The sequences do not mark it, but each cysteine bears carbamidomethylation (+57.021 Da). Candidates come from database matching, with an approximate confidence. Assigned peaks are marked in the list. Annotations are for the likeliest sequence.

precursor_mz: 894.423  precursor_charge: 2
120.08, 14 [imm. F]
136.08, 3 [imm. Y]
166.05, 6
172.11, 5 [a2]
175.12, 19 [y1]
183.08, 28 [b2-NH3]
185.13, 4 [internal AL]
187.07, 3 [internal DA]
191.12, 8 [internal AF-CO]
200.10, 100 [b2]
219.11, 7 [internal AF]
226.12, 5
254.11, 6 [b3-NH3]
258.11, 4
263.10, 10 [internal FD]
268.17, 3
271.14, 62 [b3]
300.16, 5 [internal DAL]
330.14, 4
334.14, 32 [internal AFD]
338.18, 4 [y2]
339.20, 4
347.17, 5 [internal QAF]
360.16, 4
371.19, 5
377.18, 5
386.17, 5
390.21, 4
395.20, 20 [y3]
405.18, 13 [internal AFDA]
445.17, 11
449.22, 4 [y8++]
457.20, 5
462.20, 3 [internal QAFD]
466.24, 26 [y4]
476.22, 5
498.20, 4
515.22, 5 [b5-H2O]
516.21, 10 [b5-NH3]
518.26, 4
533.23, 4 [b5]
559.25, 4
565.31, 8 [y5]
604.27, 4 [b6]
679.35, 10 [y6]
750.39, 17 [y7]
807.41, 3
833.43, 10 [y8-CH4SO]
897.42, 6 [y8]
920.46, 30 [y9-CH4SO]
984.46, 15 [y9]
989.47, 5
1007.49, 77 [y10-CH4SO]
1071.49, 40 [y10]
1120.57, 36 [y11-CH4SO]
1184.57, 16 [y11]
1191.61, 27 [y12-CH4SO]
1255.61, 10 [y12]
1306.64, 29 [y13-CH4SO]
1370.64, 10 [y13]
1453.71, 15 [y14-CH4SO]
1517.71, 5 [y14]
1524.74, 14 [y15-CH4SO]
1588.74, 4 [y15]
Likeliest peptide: AQAFDALSSM[Oxidation]ANVAGYR
Certainty: 99%
Modified residues: oxidation on M10; Monoisotopic mass: 1786.8308 Da; Matched intensity: 90%; Bonds covered: 15 of 16; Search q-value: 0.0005; Measured neutral mass: 1786.831 Da; Residues the ladder does not order: A1-Q2

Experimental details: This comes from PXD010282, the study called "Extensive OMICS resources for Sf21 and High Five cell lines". The study covers Spodoptera frugiperda and Trichoplusia ni. Digestion protease: trypsin. The software merged each recognised isotope cluster into one peak at charge 1.